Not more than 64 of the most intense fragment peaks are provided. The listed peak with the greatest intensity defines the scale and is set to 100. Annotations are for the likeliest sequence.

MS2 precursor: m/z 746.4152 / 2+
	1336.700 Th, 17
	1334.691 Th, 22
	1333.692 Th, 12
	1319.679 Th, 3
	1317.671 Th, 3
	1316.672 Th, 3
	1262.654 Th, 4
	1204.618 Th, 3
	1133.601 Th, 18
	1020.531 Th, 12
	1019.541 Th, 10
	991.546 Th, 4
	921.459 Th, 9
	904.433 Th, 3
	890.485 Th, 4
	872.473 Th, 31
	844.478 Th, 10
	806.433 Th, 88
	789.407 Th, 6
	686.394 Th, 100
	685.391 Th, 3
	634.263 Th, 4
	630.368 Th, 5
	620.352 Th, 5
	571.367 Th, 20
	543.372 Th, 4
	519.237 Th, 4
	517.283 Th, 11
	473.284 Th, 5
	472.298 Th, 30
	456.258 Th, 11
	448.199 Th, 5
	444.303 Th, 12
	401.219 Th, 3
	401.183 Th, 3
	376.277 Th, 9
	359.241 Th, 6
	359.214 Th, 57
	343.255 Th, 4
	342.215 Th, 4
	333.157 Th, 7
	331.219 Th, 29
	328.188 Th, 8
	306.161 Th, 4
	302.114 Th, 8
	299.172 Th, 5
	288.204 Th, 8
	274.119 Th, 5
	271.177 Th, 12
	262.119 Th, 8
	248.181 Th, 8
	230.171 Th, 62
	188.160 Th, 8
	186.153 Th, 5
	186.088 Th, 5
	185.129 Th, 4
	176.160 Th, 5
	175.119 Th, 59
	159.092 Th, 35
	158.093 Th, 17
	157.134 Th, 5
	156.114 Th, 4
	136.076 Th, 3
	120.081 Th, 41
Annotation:
m/z 175.119: y1 +R
m/z 288.204: y2 +L
m/z 359.241: y3 +A
m/z 473.284: y4 +N
m/z 620.352: y5 +F
m/z 806.433: y6 +W
m/z 921.459: y7 +D
m/z 1020.531: y8 +V
m/z 359.214: b1 +[+229.1629]-E
m/z 472.298: b2 +I
m/z 571.367: b3 +V
m/z 686.394: b4 +D
m/z 872.473: b5 +W
m/z 1019.541: b6 +F
m/z 1204.618: b8 +NA
m/z 158.093: y1-NH3
m/z 271.177: y2-NH3
m/z 342.215: y3-NH3
m/z 456.258: y4-NH3
m/z 789.407: y6-NH3
m/z 904.433: y7-NH3
m/z 331.219: a1
m/z 444.303: a2
m/z 543.372: a3
m/z 844.478: a5
m/z 991.546: a6
m/z 157.134: int(AL-CO)
m/z 185.129: int(AL)
m/z 186.088: int(NA)
m/z 262.119: int(FN)
m/z 274.119: int(DW-CO)
m/z 299.172: int(NAL)
m/z 302.114: int(DW)
m/z 328.188: int(IVD)
m/z 333.157: int(FNA)
m/z 401.183: int(VDW)
m/z 448.199: int(WFN)
m/z 519.237: int(WFNA)
m/z 120.081: immonium F
m/z 159.092: immonium W
m/z 230.171: tag ion
Candidate peptides:
#1 [+229.1629]-EIVDWFNALR (very strong)
Elemental formula: C67[13C]4H107N16[15N]O18
Monoisotopic mass: 1490.8085 Da
Mass error: +5.0 ppm
Share of listed intensity explained: 82%
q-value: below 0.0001
Residues whose order the peaks leave open: none

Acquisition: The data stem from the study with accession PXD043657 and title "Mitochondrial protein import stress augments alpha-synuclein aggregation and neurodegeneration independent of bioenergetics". Taxonomy: Mus musculus. Recorded for this sample: material: spinal cord, Triton X-100 insoluble fraction; extract: 0.5% Triton X-100 insoluble fraction. The proteins were cleaved with trypsin. Mass spectrometer: Orbitrap Fusion Lumos.